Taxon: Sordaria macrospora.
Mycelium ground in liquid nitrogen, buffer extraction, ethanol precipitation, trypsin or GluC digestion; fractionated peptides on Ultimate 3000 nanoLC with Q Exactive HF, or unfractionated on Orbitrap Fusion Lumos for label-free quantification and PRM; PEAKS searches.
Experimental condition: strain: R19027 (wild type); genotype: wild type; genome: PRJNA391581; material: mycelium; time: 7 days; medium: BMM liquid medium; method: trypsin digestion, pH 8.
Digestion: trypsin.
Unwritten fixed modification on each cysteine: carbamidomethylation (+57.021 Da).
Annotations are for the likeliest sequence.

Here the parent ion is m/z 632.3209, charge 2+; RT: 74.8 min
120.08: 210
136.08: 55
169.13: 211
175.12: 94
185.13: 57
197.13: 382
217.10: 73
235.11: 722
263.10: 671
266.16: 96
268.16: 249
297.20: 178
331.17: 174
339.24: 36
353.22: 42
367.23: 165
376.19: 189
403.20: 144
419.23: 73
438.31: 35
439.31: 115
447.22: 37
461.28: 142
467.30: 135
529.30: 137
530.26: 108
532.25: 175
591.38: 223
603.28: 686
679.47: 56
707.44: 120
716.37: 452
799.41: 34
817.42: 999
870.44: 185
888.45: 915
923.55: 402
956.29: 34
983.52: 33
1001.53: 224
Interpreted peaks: 175.12 = y1 +R; 403.20 = y3 +NN; 532.25 = y4 +E; 603.28 = y5 +A; 716.37 = y6 +L; 817.42 = y7 +T; 888.45 = y8 +A; 1001.53 = y9 +L; 263.10 = b2 +N(deam)F; 376.19 = b3 +L; 447.22 = b4 +A; 799.41 = y7-H2O; 870.44 = y8-H2O; 983.52 = y9-H2O; 530.26 = b5-H2O; 235.11 = a2; 419.23 = a4; 185.13 = int. LA; 120.08 = immonium F
ID: N(deam)FLATLAENNR [98%]
Modified residues: deamidation on N1
Formula: C54H86N16O19
Precursor error: +1.4 ppm
Intensity explained: 66%
Bonds covered: 8 of 10
From protein: ATP synthase subunit 5, mitochondrial (SMACR_02347, A0A8S8ZVN6)
Location: 111-121
Taxon: Sordaria macrospora
Observed mass: 1262.627 Da
Stretches of unproven order: N1-F2